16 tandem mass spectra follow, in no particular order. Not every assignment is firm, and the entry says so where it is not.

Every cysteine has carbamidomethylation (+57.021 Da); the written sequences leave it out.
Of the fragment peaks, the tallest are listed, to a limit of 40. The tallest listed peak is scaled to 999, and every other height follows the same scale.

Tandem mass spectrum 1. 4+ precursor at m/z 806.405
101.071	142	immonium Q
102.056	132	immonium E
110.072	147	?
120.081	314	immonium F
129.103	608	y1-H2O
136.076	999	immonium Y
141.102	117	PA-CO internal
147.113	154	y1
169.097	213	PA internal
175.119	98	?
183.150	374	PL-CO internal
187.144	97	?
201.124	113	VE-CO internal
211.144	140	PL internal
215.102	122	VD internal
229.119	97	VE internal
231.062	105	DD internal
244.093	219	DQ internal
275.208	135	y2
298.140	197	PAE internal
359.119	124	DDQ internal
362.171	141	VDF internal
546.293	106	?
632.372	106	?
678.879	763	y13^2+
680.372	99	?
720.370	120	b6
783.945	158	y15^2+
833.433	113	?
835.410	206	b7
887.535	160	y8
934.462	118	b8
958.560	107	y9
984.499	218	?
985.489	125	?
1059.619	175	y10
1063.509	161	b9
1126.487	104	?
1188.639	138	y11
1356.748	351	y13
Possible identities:
#1 MKVDFVDVEYADDQPLPAETASQNVALKK at M+1	80%
#2 MKVDFVDVEYADDQ(deam)PLPAETASQNVALKK	5%
The 1 Da shift has two readings: isotope or deamidation.
From protein: glutamine--fructose-6-phosphate transaminase (isomerizing) (gfa1, Q7S0B7)

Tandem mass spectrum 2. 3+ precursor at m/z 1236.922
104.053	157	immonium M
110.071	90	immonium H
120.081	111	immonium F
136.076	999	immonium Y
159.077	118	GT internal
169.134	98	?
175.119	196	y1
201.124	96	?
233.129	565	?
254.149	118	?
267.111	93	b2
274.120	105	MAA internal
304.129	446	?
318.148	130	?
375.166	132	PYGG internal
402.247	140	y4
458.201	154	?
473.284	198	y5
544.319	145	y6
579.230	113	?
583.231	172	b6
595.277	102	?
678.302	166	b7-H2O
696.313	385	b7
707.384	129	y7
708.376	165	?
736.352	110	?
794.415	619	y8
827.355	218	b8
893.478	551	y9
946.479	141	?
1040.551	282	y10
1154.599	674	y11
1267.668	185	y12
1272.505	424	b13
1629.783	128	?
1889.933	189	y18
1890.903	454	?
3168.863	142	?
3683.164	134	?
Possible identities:
#1 EHGMGAIMN(deam)GMAAYGTLIPYGGTFLNFVSYAAGAVR	90%
Monoisotopic mass: 3707.7575 Da; Backbone bonds with an ion: 16 of 35; From protein: Transketolase (NCU01328, F5HDV2)

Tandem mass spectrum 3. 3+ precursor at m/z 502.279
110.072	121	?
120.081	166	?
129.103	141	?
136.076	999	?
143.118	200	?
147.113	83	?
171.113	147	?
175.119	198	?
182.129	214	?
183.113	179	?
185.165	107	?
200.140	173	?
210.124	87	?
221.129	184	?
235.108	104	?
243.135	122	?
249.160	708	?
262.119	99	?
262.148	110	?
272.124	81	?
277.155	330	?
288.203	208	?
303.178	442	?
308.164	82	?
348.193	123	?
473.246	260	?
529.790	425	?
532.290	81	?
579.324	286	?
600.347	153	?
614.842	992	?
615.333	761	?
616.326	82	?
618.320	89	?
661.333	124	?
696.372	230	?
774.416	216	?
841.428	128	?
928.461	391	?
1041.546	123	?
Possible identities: no reliable match

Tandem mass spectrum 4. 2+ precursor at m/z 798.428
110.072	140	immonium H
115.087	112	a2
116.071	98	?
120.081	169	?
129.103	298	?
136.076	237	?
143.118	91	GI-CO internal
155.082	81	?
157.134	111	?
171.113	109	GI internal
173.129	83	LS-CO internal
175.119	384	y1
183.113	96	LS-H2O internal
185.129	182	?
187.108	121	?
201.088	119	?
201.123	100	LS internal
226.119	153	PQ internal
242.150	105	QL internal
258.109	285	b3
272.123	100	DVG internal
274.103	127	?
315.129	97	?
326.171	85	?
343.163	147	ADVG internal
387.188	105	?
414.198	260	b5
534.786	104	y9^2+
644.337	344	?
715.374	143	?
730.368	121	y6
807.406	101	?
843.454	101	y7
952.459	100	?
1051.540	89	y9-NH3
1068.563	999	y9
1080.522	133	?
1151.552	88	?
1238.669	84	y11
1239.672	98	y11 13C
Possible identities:
#1 AADVGIPQLSMHSIR at M+1	99%
Monoisotopic mass: 1593.8297 Da; Backbone bonds with an ion: 7 of 14; From protein: Vacuolar aspartyl aminopeptidase Lap4 (NCU04192, Q1K7D9)

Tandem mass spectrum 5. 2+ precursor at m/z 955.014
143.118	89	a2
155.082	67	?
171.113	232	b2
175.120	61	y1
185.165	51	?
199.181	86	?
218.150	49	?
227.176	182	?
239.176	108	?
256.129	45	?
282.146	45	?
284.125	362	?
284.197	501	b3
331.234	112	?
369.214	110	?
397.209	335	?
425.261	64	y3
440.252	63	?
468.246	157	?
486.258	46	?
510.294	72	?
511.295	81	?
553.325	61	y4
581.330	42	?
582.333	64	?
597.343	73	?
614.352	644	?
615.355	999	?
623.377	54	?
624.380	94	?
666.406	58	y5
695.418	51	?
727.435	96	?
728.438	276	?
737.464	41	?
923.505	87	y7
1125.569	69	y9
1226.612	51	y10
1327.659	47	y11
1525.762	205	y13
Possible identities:
#1 GLLVPTTTSDQELQHLR at M+1	99%
Monoisotopic mass: 1907.0112 Da; Backbone bonds with an ion: 11 of 16; From protein: Eukaryotic translation initiation factor 6 (tif-6, Q7S2W6)

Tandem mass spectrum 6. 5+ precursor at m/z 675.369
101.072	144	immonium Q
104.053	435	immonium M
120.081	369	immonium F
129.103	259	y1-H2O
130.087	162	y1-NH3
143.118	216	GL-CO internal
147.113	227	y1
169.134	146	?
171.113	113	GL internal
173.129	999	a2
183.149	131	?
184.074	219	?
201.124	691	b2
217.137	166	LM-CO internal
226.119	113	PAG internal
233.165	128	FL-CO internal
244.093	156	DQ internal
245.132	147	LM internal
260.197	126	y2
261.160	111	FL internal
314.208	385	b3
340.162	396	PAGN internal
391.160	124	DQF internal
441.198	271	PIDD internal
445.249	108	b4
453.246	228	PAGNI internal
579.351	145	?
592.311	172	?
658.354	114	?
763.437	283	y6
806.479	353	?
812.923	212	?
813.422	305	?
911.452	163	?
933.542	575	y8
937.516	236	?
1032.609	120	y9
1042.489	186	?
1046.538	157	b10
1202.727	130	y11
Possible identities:
#1 TVLMMGGKVEPIDDMPAGNIVGLVGIDQFLLK at M+2	80%
#2 TVLMMGGKVEPIDDMPAGN(deam)IVGLVGIDQFLLK at M+1	5%
The 1 Da shift has two readings: isotope or deamidation.
From protein: Elongation factor 2 (cot-3, Q96X45)

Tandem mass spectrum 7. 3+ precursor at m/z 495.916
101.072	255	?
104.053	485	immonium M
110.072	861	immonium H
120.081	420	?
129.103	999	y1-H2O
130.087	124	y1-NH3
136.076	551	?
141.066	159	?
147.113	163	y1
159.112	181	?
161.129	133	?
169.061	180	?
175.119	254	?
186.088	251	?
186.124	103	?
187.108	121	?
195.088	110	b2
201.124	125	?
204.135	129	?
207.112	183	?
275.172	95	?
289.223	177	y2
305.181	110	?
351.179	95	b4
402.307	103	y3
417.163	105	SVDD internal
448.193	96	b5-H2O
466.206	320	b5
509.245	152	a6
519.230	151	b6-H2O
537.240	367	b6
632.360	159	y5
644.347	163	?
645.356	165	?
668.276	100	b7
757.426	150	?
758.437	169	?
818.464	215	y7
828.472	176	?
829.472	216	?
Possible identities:
#1 HGGVDAMSVDDLK(me)K	90%
Monoisotopic mass: 1484.7293 Da; Backbone bonds with an ion: 9 of 13; From protein: Large ribosomal subunit protein uL1 (crp-74, Q7RZS0)

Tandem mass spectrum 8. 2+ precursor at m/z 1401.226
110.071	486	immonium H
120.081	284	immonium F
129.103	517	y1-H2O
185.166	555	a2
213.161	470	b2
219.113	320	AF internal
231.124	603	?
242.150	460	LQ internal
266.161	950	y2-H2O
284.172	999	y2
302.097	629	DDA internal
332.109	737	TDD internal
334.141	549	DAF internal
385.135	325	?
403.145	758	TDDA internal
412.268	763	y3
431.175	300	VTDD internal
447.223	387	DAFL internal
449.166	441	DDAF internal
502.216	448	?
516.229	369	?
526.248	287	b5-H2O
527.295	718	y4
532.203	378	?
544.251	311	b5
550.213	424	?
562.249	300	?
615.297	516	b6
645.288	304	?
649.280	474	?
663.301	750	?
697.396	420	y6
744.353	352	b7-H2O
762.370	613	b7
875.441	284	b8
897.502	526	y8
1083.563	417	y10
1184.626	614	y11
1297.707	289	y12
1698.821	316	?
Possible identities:
#1 IVTDDAFLQVDQSALTGESLAVDKHK at M+1	98%
Monoisotopic mass: 2799.4291 Da; Backbone bonds with an ion: 13 of 25; From protein: Plasma membrane ATPase (pma-1, P07038)

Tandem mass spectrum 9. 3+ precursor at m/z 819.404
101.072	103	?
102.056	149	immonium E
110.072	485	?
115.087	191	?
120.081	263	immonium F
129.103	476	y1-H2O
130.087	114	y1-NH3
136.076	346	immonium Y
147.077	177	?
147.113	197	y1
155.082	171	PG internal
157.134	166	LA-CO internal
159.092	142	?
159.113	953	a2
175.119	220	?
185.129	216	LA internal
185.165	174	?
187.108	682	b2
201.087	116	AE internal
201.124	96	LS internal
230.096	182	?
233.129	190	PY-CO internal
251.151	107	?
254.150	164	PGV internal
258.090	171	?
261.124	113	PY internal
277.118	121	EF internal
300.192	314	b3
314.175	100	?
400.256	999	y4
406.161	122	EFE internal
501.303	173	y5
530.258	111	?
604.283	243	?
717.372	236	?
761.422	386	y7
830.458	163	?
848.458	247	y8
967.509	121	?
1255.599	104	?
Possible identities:
#1 SVLAEFEEMKTDNLSPYTPGVK at M+1	50%
#2 SVLAEFEEMKTDN(deam)LSPYTPGVK	40%
The 1 Da shift has two readings: isotope or deamidation.
From protein: 1,3-beta-glucan synthase (do, Q7S0A7)

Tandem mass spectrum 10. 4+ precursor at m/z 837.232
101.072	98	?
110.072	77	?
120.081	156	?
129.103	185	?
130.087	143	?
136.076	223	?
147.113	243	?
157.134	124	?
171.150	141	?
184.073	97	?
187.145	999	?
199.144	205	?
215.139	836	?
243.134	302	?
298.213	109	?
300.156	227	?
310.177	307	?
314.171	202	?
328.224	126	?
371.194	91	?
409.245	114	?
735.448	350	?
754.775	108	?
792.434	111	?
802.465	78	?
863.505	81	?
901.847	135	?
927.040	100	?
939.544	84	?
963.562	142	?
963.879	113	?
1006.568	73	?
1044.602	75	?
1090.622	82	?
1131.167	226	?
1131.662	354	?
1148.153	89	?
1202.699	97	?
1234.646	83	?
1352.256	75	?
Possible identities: no reliable match

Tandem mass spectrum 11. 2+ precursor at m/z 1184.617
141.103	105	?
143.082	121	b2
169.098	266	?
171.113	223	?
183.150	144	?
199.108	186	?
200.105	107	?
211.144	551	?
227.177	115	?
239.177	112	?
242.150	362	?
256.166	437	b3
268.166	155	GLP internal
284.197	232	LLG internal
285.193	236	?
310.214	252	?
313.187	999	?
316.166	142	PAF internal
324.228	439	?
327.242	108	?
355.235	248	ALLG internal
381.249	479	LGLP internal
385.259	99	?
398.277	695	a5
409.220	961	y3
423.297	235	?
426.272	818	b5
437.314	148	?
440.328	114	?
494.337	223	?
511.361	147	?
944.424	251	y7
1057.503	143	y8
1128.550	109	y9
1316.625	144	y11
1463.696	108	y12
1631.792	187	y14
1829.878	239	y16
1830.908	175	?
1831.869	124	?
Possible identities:
#1 AALLGLPTPAFSTALSWFDGYR(me)	80%
#2 something unlisted	20%

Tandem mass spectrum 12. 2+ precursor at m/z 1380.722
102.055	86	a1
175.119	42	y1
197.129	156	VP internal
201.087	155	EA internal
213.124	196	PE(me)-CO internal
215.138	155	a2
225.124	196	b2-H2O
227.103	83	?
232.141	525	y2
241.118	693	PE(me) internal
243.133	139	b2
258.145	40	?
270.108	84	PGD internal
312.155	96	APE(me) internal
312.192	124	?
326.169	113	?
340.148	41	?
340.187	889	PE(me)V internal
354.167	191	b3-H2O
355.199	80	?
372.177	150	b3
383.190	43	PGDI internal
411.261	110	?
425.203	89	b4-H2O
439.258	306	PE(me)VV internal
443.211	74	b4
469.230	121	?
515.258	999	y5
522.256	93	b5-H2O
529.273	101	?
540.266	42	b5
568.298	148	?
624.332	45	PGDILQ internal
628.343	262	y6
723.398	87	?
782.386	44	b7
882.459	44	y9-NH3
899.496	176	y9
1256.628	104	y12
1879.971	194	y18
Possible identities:
#1 EIEAPE(me)VVPGDILQVEEGTIIPADGR	40%
#2 something unlisted	60%

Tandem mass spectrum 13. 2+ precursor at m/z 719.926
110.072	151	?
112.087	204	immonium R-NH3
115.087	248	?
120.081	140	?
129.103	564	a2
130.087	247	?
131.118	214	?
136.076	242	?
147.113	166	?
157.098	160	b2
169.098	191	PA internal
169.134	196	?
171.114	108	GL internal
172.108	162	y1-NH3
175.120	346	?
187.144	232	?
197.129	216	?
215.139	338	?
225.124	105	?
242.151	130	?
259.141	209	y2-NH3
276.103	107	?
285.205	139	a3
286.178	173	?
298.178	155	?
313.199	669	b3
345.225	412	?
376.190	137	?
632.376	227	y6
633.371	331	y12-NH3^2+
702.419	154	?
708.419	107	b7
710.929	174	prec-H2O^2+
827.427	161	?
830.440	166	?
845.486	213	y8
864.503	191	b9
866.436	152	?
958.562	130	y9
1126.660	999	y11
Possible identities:
#1 GVRPAINVGLSVSR(me)	70%
#2 something unlisted	30%

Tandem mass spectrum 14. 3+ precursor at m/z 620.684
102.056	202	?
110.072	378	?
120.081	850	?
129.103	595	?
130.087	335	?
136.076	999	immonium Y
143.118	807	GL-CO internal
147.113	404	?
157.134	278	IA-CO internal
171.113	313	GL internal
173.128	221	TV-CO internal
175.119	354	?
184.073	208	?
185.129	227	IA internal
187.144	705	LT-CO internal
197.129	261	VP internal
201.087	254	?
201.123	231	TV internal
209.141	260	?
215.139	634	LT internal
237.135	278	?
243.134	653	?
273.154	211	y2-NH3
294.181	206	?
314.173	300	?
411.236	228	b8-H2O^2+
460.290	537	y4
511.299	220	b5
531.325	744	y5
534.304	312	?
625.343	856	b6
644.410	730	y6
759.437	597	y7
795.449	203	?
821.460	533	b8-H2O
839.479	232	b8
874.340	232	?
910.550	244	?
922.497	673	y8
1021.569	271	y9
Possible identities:
#1 SRVPANLTVYDIAGLTR(me)	30%
#2 something unlisted	70%

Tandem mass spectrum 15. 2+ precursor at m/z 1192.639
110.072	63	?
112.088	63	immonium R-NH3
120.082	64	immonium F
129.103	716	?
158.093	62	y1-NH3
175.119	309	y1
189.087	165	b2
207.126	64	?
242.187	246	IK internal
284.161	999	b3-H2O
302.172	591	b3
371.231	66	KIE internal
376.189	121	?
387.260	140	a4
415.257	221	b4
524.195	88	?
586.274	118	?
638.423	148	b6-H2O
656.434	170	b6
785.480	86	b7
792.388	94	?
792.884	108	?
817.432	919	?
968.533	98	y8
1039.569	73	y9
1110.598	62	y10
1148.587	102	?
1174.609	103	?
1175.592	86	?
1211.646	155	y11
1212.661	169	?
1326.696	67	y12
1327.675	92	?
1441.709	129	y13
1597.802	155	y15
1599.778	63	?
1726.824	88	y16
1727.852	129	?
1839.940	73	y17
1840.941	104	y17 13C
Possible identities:
#1 TSLIKIEGVDDTAAANFYLGKR at M+2	99%
Monoisotopic mass: 2381.2591 Da; Backbone bonds with an ion: 13 of 21; From protein: 60S ribosomal protein L33 (NCU09109, Q7S156)

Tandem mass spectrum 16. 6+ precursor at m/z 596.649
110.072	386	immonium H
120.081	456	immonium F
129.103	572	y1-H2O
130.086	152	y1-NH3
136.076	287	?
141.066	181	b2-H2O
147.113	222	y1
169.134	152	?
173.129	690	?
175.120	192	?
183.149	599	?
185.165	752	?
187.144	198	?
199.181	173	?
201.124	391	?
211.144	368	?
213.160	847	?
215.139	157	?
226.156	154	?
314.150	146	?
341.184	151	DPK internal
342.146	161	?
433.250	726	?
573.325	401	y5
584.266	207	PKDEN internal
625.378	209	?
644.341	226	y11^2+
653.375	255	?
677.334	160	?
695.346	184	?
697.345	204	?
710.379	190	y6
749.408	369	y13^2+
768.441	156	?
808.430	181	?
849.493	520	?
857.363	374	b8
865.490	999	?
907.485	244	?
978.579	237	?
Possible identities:
#1 GTDPKDENITVVGGHSGVTIVPLFSQSKHPELSK at M+1	60%
#2 something unlisted	40%

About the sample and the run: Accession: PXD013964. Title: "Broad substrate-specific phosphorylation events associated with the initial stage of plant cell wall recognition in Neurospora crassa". The biological material was derived from Neurospora crassa. Experimental condition: strain: FGSC 2489; genotype: wild type; medium: Vogel's salts, pre-grown on 2% sucrose; treatment: D-galacturonic acid + L-rhamnose; dose: 1 mM each; time: 2 minute. The peptides come from proteins digested with trypsin. Instrument of acquisition: Q Exactive.